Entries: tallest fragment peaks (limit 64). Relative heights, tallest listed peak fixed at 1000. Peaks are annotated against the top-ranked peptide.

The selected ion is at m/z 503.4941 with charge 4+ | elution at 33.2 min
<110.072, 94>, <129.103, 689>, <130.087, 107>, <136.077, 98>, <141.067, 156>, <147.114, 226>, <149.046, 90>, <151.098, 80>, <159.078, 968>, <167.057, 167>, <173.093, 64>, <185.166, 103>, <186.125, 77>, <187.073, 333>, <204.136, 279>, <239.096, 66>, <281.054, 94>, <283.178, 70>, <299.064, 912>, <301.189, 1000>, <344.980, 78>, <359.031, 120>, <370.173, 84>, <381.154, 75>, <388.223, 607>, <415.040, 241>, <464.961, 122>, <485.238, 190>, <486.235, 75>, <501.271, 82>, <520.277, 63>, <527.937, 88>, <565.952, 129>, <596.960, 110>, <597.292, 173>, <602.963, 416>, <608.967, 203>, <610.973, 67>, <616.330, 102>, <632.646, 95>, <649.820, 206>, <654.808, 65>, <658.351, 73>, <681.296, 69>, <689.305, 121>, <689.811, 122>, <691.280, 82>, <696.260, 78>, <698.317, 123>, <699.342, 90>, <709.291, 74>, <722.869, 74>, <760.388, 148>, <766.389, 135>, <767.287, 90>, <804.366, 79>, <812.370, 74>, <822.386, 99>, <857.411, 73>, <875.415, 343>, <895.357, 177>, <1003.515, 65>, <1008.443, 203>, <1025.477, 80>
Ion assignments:
* 147.114 = y1
* 204.136 = y2
* 301.189 = y3
* 151.098 = y3²⁺
* 388.223 = y4
* 616.330 = y6
* 760.388 = y8
* 875.415 = y9
* 1003.515 = y10
* 658.351 = y13²⁺
* 722.869 = y14²⁺
* 527.937 = y15³⁺
* 565.952 = y16³⁺
* 608.967 = y17³⁺
* 632.646 = y18³⁺
* 187.073 = b2
* 696.260 = b6
* 895.357 = b8
* 1008.443 = b9
* 698.317 = b13²⁺
* 812.370 = b15²⁺
* 129.103 = y1-H2O
* 130.087 = y1-NH3
* 186.125 = y2-H2O
* 283.178 = y3-H2O
* 485.238 = y5-H2O
* 857.411 = y9-H2O
* 689.305 = b13-H2O²⁺
* 159.078 = a2
* 381.154 = internal-ENH
* 110.072 = imm H
* 689.811 = b13-H2O²⁺ 13C
Ranked matches:
#1 DAENHEAQLKN[Deamidated]GSLDSPGK, 99%
Modified residues: deamidation on N11 | Chemical formula: C82H131N25O34 | Calculated mass: 2009.9290 Da | Mass error: +9.1 ppm | Intensity explained: 61% | Cleavages seen: 15 of 18 | From protein: Nuclear migration protein nudC (NUDC, Q9Y266) | Protein positions: 124-142 | Protein's organism: Homo sapiens

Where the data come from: Sample source (organism): Homo sapiens. The protease used was trypsin. Ion dissociation was performed by HCD.